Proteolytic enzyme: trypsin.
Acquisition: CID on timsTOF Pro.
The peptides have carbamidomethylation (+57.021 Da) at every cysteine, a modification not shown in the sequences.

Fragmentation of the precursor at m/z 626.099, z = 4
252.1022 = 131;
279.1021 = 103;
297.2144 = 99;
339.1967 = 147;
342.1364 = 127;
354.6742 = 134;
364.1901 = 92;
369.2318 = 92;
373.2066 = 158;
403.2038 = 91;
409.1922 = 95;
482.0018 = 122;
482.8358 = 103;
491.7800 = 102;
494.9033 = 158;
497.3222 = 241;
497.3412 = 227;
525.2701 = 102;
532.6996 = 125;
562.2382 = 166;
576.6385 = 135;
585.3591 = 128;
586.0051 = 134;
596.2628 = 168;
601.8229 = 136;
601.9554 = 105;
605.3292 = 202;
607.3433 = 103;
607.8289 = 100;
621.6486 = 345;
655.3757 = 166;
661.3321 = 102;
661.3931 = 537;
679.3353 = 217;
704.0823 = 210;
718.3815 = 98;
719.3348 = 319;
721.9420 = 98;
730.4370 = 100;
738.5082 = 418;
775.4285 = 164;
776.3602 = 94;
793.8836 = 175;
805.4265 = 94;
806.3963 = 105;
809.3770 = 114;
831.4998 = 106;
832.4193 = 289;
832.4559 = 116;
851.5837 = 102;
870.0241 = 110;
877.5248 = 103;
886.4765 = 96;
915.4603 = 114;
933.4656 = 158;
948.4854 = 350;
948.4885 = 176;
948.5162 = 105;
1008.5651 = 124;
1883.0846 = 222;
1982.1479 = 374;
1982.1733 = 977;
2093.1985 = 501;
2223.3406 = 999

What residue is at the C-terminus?
Lysine (K).

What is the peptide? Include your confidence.
DYIQVEQGKPYESIIIKPRPK
Posterior probability: 0.99
Other contenders: none found

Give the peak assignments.
m/z 2223.3406: y19
m/z 661.3931: y17³⁺
m/z 2093.1985: y18-NH3
m/z 738.5082: y6
m/z 1982.1479: y17
m/z 497.3222: y4
m/z 1883.0846: y16
m/z 704.0823: y18³⁺
m/z 585.3591: y15³⁺
m/z 279.1021: b2
m/z 482.8358: y8²⁺
m/z 877.5248: y15²⁺
m/z 661.3321: b11²⁺
m/z 851.5837: y7
m/z 364.1901: a3